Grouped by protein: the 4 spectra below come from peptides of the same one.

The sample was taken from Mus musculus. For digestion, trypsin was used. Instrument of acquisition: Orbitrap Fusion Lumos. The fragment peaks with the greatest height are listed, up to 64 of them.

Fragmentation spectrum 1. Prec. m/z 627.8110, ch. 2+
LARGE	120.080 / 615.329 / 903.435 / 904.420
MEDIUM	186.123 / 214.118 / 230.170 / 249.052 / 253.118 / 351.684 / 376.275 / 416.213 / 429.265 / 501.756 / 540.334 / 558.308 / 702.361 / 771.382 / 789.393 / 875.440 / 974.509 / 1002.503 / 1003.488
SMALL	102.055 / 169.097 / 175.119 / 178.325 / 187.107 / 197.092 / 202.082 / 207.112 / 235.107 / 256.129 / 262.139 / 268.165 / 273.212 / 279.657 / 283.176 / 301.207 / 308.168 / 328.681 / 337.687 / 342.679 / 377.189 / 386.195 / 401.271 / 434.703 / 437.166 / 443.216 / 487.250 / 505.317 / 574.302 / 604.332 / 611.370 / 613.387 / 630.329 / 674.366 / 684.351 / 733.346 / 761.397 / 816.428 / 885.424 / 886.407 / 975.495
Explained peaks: 253.12 is y(2) +FS | 301.21 is b(1) +[TMT6plex]-A | 429.27 is b(3) +GA | 558.31 is b(4) +E | 615.33 is b(5) +G | 702.36 is b(6) +S | 789.39 is b(7) +S | 903.44 is b(8) +N | 1002.50 is b(9) +V | 235.11 is y(2)-H2O | 684.35 is b(6)-H2O | 771.38 is b(7)-H2O | 885.42 is b(8)-H2O | 886.41 is b(8)-NH3 | 273.21 is a(1) | 401.27 is a(3) | 674.37 is a(6) | 761.40 is a(7) | 875.44 is a(8) | 974.51 is a(9) | 186.12 is int. NV-CO | 202.08 is int. SN | 214.12 is int. NV | 102.06 is Imm-E | 120.08 is Imm-F | 230.17 is tag ion
Match: [TMT6plex]-AGAEGSSNVFS (very high, 99%)

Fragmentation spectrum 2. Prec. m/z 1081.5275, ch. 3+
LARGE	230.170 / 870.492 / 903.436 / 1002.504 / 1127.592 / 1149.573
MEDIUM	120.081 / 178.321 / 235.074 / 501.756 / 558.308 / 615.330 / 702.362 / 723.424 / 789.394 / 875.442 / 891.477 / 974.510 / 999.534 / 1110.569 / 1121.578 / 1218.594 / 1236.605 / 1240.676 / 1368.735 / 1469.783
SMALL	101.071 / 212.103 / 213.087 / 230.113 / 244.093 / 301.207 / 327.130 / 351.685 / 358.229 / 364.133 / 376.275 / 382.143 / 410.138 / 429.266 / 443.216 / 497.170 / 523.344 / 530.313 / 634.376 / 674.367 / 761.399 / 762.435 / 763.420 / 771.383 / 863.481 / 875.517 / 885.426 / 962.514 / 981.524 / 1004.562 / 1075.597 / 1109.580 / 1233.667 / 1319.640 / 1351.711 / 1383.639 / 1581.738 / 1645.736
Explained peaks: 723.42 is y(4) | 870.49 is y(5) +F | 999.53 is y(6) +E | 1127.59 is y(7) +Q | 1240.68 is y(8) +I | 1368.74 is y(9) +Q | 1469.78 is y(10) +T | 301.21 is b(1) +[TMT6plex]-A | 358.23 is b(2) +G | 429.27 is b(3) +A | 558.31 is b(4) +E | 615.33 is b(5) +G | 702.36 is b(6) +S | 789.39 is b(7) +S | 903.44 is b(8) +N | 1002.50 is b(9) +V | 1149.57 is b(10) +F | 1236.61 is b(11) +S | 1383.64 is b(12) +M[Oxidation] | 1645.74 is b(14) +FD | 981.52 is y(6)-H2O | 1109.58 is y(7)-H2O | 1110.57 is y(7)-NH3 | 1351.71 is y(9)-NH3 | 771.38 is b(7)-H2O | 885.43 is b(8)-H2O | 1218.59 is b(11)-H2O | 1319.64 is b(12)-CH4SO | 1581.74 is b(14)-CH4SO | 530.31 is a(4) | 674.37 is a(6) | 761.40 is a(7) | 875.44 is a(8) | 974.51 is a(9) | 1121.58 is a(10) | 212.10 is int. QT-H2O | 230.11 is int. QT | 235.07 is int. SM[Oxidation] | 244.09 is int. DQ | 364.13 is int. FSM[Oxidation]-H2O | 382.14 is int. FSM[Oxidation] | 410.14 is int. M[Oxidation]FD | 497.17 is int. SM[Oxidation]FD | 634.38 is int. EFK[TMT6plex] | 762.44 is int. QEFK[TMT6plex] | 763.42 is int. EFK[TMT6plex]E | 101.07 is Imm-Q | 120.08 is Imm-F | 230.17 is tag ion
Match: [TMT6plex]-AGAEGSSNVFSM[Oxidation]FDQTQIQEFK[TMT6plex]EAF (very high, 99%)

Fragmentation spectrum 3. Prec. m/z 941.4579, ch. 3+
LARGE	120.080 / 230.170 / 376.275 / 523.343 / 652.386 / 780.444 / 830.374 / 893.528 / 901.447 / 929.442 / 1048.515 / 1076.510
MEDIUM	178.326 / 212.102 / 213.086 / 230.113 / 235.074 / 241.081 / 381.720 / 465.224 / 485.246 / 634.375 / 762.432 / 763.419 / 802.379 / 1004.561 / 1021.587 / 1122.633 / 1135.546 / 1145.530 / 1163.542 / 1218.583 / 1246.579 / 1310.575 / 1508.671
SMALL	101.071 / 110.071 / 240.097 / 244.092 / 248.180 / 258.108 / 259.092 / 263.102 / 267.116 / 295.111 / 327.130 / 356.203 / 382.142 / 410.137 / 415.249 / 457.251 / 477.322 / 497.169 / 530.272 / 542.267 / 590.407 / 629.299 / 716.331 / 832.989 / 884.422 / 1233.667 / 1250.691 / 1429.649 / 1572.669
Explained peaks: 376.28 is y(1) +K[TMT6plex] | 523.34 is y(2) +F | 652.39 is y(3) +E | 780.44 is y(4) +Q | 893.53 is y(5) +I | 1021.59 is y(6) +Q | 1122.63 is y(7) +T | 1250.69 is y(8) +Q | 356.20 is b(4) | 485.25 is b(5) +E | 542.27 is b(6) +G | 629.30 is b(7) +S | 716.33 is b(8) +S | 830.37 is b(9) +N | 929.44 is b(10) +V | 465.22 is b(10)++ | 1076.51 is b(11) +F | 1163.54 is b(12) +S | 1310.58 is b(13) +M[Oxidation] | 1572.67 is b(15) +FD | 634.38 is y(3)-H2O | 762.43 is y(4)-H2O | 763.42 is y(4)-NH3 | 381.72 is y(4)-H2O++ | 1004.56 is y(6)-NH3 | 1233.67 is y(8)-NH3 | 1145.53 is b(12)-H2O | 1246.58 is b(13)-CH4SO | 1508.67 is b(15)-CH4SO | 457.25 is a(5) | 802.38 is a(9) | 901.45 is a(10) | 1048.52 is a(11) | 1135.55 is a(12) | 212.10 is int. QT-H2O | 230.11 is int. QT | 235.07 is int. SM[Oxidation] | 240.10 is int. QE-H2O | 244.09 is int. DQ | 258.11 is int. QE | 263.10 is int. FD | 267.12 is int. M[Oxidation]F-CO | 295.11 is int. M[Oxidation]F | 382.14 is int. FSM[Oxidation] | 410.14 is int. M[Oxidation]FD | 497.17 is int. SM[Oxidation]FD | 101.07 is Imm-Q | 120.08 is Imm-F | 230.17 is tag ion
Match: RAGAEGSSNVFSM[Oxidation]FDQTQIQEFK[TMT6plex] (very high, 99%)

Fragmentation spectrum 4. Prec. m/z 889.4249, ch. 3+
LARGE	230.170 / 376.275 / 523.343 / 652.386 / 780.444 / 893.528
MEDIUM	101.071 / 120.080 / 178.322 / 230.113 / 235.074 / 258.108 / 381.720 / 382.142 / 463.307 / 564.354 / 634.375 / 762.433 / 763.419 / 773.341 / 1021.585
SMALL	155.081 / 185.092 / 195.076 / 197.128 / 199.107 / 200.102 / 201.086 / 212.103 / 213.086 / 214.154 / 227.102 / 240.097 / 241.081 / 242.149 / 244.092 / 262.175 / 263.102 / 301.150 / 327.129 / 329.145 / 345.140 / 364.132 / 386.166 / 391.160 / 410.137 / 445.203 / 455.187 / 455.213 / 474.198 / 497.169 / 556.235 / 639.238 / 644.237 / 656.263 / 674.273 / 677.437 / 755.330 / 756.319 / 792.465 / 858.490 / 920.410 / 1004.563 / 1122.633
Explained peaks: 376.28 is y(1) +K[TMT6plex] | 523.34 is y(2) +F | 262.18 is y(2)++ | 652.39 is y(3) +E | 780.44 is y(4) +Q | 893.53 is y(5) +I | 1021.59 is y(6) +Q | 1122.63 is y(7) +T | 200.10 is b(3) +AGA | 329.15 is b(4) +E | 386.17 is b(5) +G | 674.27 is b(8) +SSN | 773.34 is b(9) +V | 920.41 is b(10) +F | 634.38 is y(3)-H2O | 762.43 is y(4)-H2O | 763.42 is y(4)-NH3 | 381.72 is y(4)-H2O++ | 1004.56 is y(6)-NH3 | 455.19 is b(6)-H2O | 656.26 is b(8)-H2O | 755.33 is b(9)-H2O | 756.32 is b(9)-NH3 | 101.07 is a(2) | 301.15 is a(4) | 201.09 is int. AE | 212.10 is int. QT-H2O | 214.15 is int. QI-CO | 230.11 is int. QT | 235.07 is int. SM[Oxidation] | 240.10 is int. QE-H2O | 242.15 is int. QI | 244.09 is int. DQ | 258.11 is int. QE | 263.10 is int. FD | 327.13 is int. DQT-H2O | 345.14 is int. DQT | 364.13 is int. FSM[Oxidation]-H2O | 382.14 is int. FSM[Oxidation] | 391.16 is int. FDQ | 410.14 is int. M[Oxidation]FD | 497.17 is int. SM[Oxidation]FD | 120.08 is Imm-F | 230.17 is tag ion
Match: AGAEGSSNVFSM[Oxidation]FDQTQIQEFK[TMT6plex] (very high, 99%)

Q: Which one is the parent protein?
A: Myosin regulatory light chain 11 (Myl11, P97457).

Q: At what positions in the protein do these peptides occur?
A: RAGAEGSSNVFSMFDQTQIQEFK (9-31), AGAEGSSNVFS (10-20), AGAEGSSNVFSMFDQTQIQEFK (10-31), AGAEGSSNVFSMFDQTQIQEFKEAF (10-34).

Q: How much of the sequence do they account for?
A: Coverage 15% (26/169 residues).